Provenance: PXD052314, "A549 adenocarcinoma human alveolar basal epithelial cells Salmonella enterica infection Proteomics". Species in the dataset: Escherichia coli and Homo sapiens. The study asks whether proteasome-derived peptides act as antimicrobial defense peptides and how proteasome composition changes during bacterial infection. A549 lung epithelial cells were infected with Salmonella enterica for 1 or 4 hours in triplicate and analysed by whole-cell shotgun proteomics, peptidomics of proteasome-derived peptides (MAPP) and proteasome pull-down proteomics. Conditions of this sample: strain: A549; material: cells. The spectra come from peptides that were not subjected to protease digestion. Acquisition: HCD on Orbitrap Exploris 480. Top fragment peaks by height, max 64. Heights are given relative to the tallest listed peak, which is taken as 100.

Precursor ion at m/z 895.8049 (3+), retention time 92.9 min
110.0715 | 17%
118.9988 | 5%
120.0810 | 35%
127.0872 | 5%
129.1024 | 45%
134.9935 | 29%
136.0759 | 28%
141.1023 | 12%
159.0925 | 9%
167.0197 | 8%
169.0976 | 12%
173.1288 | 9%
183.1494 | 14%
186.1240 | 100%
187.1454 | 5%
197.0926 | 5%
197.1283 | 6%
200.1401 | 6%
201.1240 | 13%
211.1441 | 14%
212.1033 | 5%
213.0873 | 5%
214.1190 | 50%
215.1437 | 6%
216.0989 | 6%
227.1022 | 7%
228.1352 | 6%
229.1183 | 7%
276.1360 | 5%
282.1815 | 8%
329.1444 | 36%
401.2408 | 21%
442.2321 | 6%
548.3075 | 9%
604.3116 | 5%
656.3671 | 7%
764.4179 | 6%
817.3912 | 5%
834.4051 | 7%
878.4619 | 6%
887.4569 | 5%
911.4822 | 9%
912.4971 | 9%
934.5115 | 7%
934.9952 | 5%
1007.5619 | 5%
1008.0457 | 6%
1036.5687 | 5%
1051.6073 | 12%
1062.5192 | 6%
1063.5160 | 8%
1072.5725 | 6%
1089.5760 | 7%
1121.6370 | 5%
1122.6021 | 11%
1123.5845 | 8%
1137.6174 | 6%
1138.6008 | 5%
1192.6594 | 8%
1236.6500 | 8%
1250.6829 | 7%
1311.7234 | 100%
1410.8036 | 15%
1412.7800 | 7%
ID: NVDLTEFQTNLVPYPRIHFPLAT
Reliability: 0.90
Modifications: none
Calculated monoisotopic mass: 2684.3962 Da
Mass error: -1.3 ppm
Share of listed intensity explained: 65%
Bonds covered: 9 of 22
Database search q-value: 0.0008
Identified fragments: 186.1240 a2, 1311.7234 y11, 214.1190 b2, 329.1444 b3, 120.0810 F immonium, 136.0759 Y immonium, 401.2408 y4, 110.0715 H immonium, 1410.8036 y12, 211.1441 PL internal, 183.1494 PL-CO internal, 201.1240 DL-CO internal, 1051.6073 y9, 1122.6021 y19++, 548.3075 y5, 1236.6500 y21++, 282.1815 PLA internal, 229.1183 DL internal, 656.3671 y11++, 764.4179 PYPRIH internal, 228.1352 NL internal, 442.2321 b4, 216.0989 TN internal, 200.1401 NL-CO internal, 197.1283 VP internal, 1007.5619 y17++, 197.0926 b2-NH3, 276.1360 FQ internal